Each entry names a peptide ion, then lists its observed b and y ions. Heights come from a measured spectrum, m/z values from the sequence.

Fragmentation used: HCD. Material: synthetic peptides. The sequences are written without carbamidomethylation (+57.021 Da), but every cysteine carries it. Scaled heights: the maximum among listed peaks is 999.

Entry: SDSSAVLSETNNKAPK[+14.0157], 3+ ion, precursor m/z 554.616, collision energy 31
161.128 40 y1
203.066 639 b2
258.181 290 y2
290.098 130 b3
329.218 150 y3
393.727 100 y7^2
448.167 60 b5
457.313 40 y4
458.248 130 y8^2
501.764 629 y9^2
547.236 20 b6
558.306 999 y10^2
571.356 50 y5
607.841 679 y11^2
643.359 509 y12^2
685.399 110 y6
686.875 390 y13^2
730.391 759 y14^2
786.447 250 y7
787.905 90 y15^2
915.489 170 y8
1002.521 649 y9
1115.605 350 y10
1214.674 40 y11

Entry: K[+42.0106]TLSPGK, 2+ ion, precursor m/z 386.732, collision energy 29
147.113 569 y1
204.134 579 y2
272.160 260 b2
301.187 999 y3
388.219 340 y4
472.277 100 b4
501.303 240 y5
602.351 410 y6

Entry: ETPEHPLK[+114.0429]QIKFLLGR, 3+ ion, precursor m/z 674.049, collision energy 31
175.119 40 y1
231.098 71 b2
367.240 30 y6^2
458.309 71 y4
594.252 50 b5
605.377 222 y5
608.880 101 y9^2
665.422 40 y10^2
713.948 999 y11^2
733.472 131 y6
782.478 252 y12^2
846.556 50 y7
846.999 61 y13^2
895.525 464 y14^2
974.615 30 y8
1216.752 30 y9
1426.889 30 y11

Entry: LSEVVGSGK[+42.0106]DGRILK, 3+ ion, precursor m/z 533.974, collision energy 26
147.113 40 y1
201.123 160 b2
260.197 20 y2
330.166 80 b3
429.234 50 b4
464.782 30 y8^2
508.298 70 y9^2
528.303 50 b5
536.809 529 y10^2
586.343 709 y11^2
635.878 480 y12^2
700.399 819 y13^2
701.430 30 y6
743.915 999 y14^2
928.557 20 y8
1015.589 20 y9
1072.611 80 y10
1171.679 20 y11

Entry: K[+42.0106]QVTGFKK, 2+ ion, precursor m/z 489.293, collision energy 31
147.113 330 y1
275.208 230 y2
299.171 789 b2
398.240 240 b3
404.240 10 y7^2
422.276 50 y3
479.298 220 y4
499.287 40 b4
556.309 40 b5
580.345 519 y5
679.414 999 y6
703.377 60 b6
807.472 230 y7
831.472 20 b7

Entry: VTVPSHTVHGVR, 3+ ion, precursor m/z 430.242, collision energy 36
175.119 869 y1
201.123 460 b2
234.638 60 y4^2
274.187 30 y2
331.209 320 y3
334.696 20 y6^2
403.225 509 y7^2
446.741 230 y8^2
468.268 609 y4
495.267 390 y9^2
544.802 30 y10^2
567.336 549 y5
668.384 999 y6
805.443 260 y7
892.475 350 y8
989.528 290 y9

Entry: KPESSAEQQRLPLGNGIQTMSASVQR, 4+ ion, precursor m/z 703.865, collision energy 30
175.119 118 y1
226.155 20 b2
303.178 59 y2
402.246 59 y3
489.278 215 y4
560.315 215 y5
564.960 235 b16^3
571.283 59 b10^2
627.826 196 b11^2
647.347 744 y6
676.352 59 b12^2
679.024 98 b19^3
695.372 157 y19^3
732.894 176 b13^2
761.405 176 b14^2
778.388 294 y7
818.426 118 b15^2
846.937 999 b16^2
879.435 431 y8
895.452 137 y25^3
903.479 490 b17^2
967.508 157 b18^2
1007.494 333 y9
1018.032 59 b19^2

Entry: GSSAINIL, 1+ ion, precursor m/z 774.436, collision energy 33
232.093 123 b3
245.186 137 y2
303.130 999 b4
416.214 329 b5
530.257 287 b6
643.341 329 b7

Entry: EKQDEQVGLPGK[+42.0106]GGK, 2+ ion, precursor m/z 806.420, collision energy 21
261.156 90 y3
386.203 80 b3
585.336 999 y6
677.852 100 y13^2
741.899 110 y14^2
755.441 480 y8
758.332 90 b6
854.509 240 y9
857.400 340 b7
914.421 90 b8
982.568 90 y10
1027.505 599 b9
1111.611 110 y11
1226.638 100 y12
1354.696 100 y13

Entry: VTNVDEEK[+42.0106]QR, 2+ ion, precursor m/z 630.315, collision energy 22
175.119 100 y1
201.123 250 b2
303.178 120 y2
315.166 310 b3
414.235 390 b4
473.283 140 y3
529.262 130 b5
530.257 539 y8^2
580.781 340 y9^2
602.326 200 y4
658.304 60 b6
731.368 210 y5
787.347 50 b7
846.395 999 y6
945.464 230 y7
957.452 40 b8
1059.506 340 y8
1085.511 40 b9
1160.554 30 y9

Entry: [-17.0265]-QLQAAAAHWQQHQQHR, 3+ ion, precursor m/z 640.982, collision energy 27
175.119 100 y1
225.123 110 b2
312.178 40 y2
353.182 899 b3
417.210 20 y6^2
424.219 480 b4
440.236 60 y3
481.239 10 y7^2
495.256 220 b5
566.293 210 b6
568.295 100 y4
574.279 170 y8^2
608.797 10 b11^2
637.330 20 b7
642.808 400 y9^2
677.326 30 b12^2
678.327 500 y10^2
705.354 130 y5
713.845 999 y11^2
741.355 60 b13^2
749.364 939 y12^2
774.389 20 b8
784.883 969 y13^2
805.385 20 b14^2
833.413 50 y6
848.912 80 y14^2
873.914 30 b15^2
960.469 20 b9
961.471 50 y7
1088.527 20 b10
1147.550 30 y8
1216.586 30 b11

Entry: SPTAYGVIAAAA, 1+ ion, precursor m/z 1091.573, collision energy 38
161.092 97 y2
185.092 430 b2
286.140 791 b3
303.166 42 y4
357.177 999 b4
520.240 264 b5
577.262 777 b6
676.330 444 b7
789.414 55 b8

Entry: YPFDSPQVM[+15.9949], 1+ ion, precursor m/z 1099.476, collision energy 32
166.053 120 y1
261.123 170 b2
265.122 420 y2
393.180 60 y3
408.192 80 b3
490.233 999 y4
523.219 230 b4
577.265 140 y5
610.251 310 b5
707.304 30 b6
835.362 150 b7
934.430 70 b8
936.413 40 y8

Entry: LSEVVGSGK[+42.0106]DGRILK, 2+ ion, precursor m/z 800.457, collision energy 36
147.113 60 y1
201.123 220 b2
260.197 40 y2
330.166 360 b3
373.281 10 y3
429.234 160 b4
508.298 20 y9^2
529.382 10 y4
536.809 60 y10^2
586.404 280 y5
635.878 10 y12^2
701.430 60 y6
871.536 40 y7
928.557 160 y8
1015.589 200 y9
1072.611 999 y10
1171.679 539 y11
1227.633 20 b12
1270.748 80 y12
1340.717 30 b13
1399.790 40 y13